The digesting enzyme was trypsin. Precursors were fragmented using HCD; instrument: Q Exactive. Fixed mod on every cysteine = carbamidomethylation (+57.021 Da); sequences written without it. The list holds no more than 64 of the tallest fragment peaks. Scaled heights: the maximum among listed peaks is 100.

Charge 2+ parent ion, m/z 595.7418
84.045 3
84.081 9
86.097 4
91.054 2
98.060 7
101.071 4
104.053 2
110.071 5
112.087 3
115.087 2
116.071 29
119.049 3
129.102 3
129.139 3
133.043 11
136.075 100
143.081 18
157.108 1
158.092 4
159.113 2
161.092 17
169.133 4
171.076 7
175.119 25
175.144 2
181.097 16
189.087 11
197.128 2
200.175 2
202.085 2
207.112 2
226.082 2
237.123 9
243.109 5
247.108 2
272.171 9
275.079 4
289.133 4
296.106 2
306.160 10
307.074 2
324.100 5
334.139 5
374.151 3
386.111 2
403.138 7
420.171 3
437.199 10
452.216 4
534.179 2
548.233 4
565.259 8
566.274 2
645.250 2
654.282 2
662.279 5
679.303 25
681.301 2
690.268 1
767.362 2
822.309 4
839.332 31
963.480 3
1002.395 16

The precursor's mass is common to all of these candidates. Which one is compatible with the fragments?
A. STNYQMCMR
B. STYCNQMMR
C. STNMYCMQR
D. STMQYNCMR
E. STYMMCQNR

STYCNQMMR, listed as B. The matched b and y ions number 4 for A, 9 for B, 3 for C, 4 for D and 6 for E.

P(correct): 99%
Explained peaks:
175.119  y1
306.160  y2
437.199  y3
565.259  y4
679.303  y5
839.332  y6
420.171  y6(2+)
1002.395  y7
189.087  b2
157.108  y1-18
158.092  y1-17
289.133  y2-17
548.233  y4-17
662.279  y5-17
822.309  y6-17
171.076  b2-18
334.139  b3-18
161.092  a2
243.109  internal NQ
275.079  internal CN
296.106  internal YC-28
324.100  internal YC
374.151  internal NQM
403.138  internal CNQ
534.179  internal CNQM
84.045  imm. Q-17
101.071  imm. Q
104.053  imm. M
112.087  imm. R-17
133.043  imm. C(cam)
136.075  imm. Y